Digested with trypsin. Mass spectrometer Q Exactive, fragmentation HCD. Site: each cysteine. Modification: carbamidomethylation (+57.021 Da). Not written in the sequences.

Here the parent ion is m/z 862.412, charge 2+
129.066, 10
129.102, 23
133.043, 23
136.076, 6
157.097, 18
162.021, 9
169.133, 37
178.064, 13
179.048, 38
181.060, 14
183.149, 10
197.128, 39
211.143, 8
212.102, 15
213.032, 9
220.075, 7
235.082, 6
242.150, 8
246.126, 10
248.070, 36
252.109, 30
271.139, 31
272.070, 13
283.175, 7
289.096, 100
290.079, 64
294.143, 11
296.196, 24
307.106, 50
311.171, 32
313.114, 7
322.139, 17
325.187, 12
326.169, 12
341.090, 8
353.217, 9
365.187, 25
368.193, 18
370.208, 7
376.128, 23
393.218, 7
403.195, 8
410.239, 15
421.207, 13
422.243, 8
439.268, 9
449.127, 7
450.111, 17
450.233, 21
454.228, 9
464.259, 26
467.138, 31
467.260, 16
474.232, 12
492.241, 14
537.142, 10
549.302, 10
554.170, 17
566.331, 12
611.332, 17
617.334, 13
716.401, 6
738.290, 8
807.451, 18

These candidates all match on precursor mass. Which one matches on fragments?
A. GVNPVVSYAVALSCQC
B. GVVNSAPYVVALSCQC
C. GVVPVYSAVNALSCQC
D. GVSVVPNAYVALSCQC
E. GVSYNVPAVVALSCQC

A fits best.

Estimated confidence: 99%
Peak labels: a2 129.102; immonium C(cam) 133.043; immonium Y 136.076; b2 157.097; y1 179.048; int. AVA 242.150; b3 271.139; y2-H2O 289.096; y2-NH3 290.079; int. PVV 296.196; y2 307.106; int. VNP 311.171; int. SYA 322.139; b4 368.193; int. SCQ 376.128; int. VNPV 410.239; int. VSYA 421.207; a5 439.268; y3-H2O 449.127; y3-NH3 450.111; b5-NH3 450.233; y3 467.138; b5 467.260; y4-NH3 537.142; b6-NH3 549.302; y4 554.170; b6 566.331; y6 738.290